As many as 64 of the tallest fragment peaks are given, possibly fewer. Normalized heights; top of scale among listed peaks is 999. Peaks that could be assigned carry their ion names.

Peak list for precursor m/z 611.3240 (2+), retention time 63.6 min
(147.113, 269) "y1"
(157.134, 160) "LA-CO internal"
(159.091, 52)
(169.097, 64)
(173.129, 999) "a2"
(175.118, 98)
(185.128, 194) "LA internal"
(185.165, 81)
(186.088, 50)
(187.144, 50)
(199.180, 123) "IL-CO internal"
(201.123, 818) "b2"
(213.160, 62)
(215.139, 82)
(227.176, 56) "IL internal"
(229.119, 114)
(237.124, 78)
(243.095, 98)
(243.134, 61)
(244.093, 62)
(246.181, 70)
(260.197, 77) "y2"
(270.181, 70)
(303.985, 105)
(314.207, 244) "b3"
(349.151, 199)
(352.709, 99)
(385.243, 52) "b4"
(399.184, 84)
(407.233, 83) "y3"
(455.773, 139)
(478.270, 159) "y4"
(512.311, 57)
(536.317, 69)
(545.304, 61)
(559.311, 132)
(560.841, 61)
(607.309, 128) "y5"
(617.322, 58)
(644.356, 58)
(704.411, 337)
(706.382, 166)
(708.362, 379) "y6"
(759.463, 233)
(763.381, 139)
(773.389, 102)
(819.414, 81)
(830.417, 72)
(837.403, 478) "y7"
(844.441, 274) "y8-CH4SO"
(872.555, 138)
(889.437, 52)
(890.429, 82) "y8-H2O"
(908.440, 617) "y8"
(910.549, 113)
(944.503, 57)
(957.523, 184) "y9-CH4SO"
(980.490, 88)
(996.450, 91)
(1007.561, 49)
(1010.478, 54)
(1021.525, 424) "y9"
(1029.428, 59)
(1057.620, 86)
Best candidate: SILAETEAM[Oxidation]LK - high, 99%
Theoretical neutral mass: 1220.6322 Da
Mass error: +1.0 ppm
Matched intensity: 58%
Backbone bonds with an ion: 9 of 10
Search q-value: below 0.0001
Protein match: Ribosome binding protein 1 (RRBP1, F1MDC1)
Residues: 1282-1292
Protein's organism: Bos taurus

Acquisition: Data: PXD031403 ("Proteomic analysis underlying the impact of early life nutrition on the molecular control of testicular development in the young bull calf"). The sample comes from Bos taurus. Recorded for this sample: material: testes parenchyma. Proteins were cut into peptides with trypsin. Mass spectrometer Q Exactive, fragmentation HCD.